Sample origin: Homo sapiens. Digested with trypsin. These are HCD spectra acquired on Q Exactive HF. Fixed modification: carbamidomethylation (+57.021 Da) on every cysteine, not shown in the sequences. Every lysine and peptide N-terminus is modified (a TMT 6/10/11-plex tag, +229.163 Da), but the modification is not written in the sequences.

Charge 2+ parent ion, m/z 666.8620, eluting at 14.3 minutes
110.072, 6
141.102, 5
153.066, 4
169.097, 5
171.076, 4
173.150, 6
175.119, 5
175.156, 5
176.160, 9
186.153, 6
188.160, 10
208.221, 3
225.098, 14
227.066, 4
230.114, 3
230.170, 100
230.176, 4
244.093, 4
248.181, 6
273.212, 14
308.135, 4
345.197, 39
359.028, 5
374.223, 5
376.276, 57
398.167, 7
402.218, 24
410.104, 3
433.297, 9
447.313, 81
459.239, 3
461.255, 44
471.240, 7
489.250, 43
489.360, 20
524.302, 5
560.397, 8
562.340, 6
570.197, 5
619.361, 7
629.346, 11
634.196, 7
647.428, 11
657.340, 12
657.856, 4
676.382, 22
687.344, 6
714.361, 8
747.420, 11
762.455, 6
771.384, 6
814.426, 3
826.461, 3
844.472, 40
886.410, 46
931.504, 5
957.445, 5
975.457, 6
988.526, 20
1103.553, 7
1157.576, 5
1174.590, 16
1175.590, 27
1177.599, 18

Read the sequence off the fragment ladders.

Converting the precursor at m/z 666.8620 (2+) to neutral mass gives 1331.709 Da.

From a start of water plus a proton (19.018), the y ions read from the C-terminal end:
y1 376.276: +357.258 = K(+229.16)
y2 447.313: +71.037 = A
y3 562.340: +115.027 = D
y4 619.361: +57.021 = G
y5 676.382: +57.021 = G
y6 747.420: +71.038 = A
y7 844.472: +97.052 = P
y8 931.504: +87.032 = S
y9 988.526: +57.022 = G
What remains between the final y ion and the whole peptide (MH+)? 344.19 = perhaps D, after taking off the terminal +229.16

b series, read from the N-terminus, starting from a proton (1.007):
b1 345.197: +344.190 = perhaps D, after taking off the terminal +229.16
b2 402.218: +57.021 = G
b3 489.250: +87.032 = S
b5 657.340: +168.090 = perhaps A + P (order unknown)
b6 714.361: +57.021 = G
b7 771.384: +57.023 = G
b8 886.410: +115.026 = D
b9 957.445: +71.035 = A
Spacing between the final b ion and MH+ minus water: 357.26 = K(+229.16)

Reading, N- to C-terminus: (344.190 Da)GSPAGGDAK (unresolved stretches are given as masses).

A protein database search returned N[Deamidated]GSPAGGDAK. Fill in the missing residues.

344.190: [TMT6plex]-N[Deamidated], 344.190 by calculation
Calculated mass 1331.709 Da; observed 1331.709 Da.

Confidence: 0.99
Assignments:
* 141.102 = internal PA-CO
* 169.097 = internal PA
* 230.170 = cleaved tag
* 244.093 = internal GDA
* 345.197 = b(1)
* 374.223 = a(2)
* 376.276 = y(1)
* 398.167 = internal PAGGD
* 402.218 = b(2)
* 447.313 = y(2)
* 461.255 = a(3)
* 471.240 = b(3)-H2O
* 489.250 = b(3)
* 562.340 = y(3)
* 619.361 = y(4)
* 629.346 = a(5)
* 657.340 = b(5)
* 657.856 = parent-H2O++
* 676.382 = y(5)
* 714.361 = b(6)
* 747.420 = y(6)
* 771.384 = b(7)
* 826.461 = y(7)-H2O
* 844.472 = y(7)
* 886.410 = b(8)
* 931.504 = y(8)
* 957.445 = b(9)
* 988.526 = y(9)